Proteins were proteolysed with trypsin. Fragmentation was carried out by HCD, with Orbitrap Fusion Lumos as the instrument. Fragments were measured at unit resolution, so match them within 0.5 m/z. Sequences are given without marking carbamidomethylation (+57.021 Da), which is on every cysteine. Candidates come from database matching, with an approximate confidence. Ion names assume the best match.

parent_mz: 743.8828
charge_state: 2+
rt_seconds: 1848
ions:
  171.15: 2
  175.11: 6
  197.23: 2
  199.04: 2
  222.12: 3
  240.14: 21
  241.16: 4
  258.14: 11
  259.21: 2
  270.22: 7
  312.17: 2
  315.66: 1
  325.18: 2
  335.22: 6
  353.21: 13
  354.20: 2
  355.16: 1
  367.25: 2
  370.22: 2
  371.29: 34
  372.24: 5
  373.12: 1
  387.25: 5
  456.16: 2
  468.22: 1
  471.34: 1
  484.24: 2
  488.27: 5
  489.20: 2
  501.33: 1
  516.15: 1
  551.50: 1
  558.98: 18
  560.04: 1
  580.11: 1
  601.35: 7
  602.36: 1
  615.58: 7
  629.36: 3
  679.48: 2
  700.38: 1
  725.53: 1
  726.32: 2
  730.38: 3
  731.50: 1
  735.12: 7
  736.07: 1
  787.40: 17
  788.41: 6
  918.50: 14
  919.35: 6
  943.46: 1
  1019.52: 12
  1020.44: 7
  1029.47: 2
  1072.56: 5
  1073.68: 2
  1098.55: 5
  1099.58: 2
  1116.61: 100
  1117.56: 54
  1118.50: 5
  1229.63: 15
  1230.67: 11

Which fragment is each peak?
175.11 is y1 +R, 387.25 is y3 +PD, 488.27 is y4 +T, 601.35 is y5 +L, 730.38 is y6 +E, 787.40 is y7 +G, 918.50 is y8 +M, 1019.52 is y9 +T, 1116.61 is y10 +P, 558.98 is y10^2, 1229.63 is y11 +L, 615.58 is y11^2, 258.14 is b2 +EK, 371.29 is b3 +L, 700.38 is b6 +PTM, 1098.55 is y10-H2O, 240.14 is b2-H2O, 353.21 is b3-H2O, 1072.56 is a10, 735.12 is precursor-H2O^2, 372.24 is b3+i, 489.20 is y4+i, 602.36 is y5+i, 731.50 is y6+i, 788.41 is y7+i, 919.35 is y8+i, 1020.44 is y9+i, 1117.56 is y10+i, 1230.67 is y11+i

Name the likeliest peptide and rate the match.
- EKLPTMGELTPDR - firm, 99%

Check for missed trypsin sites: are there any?
Missed cleavage count: 1; located after K2.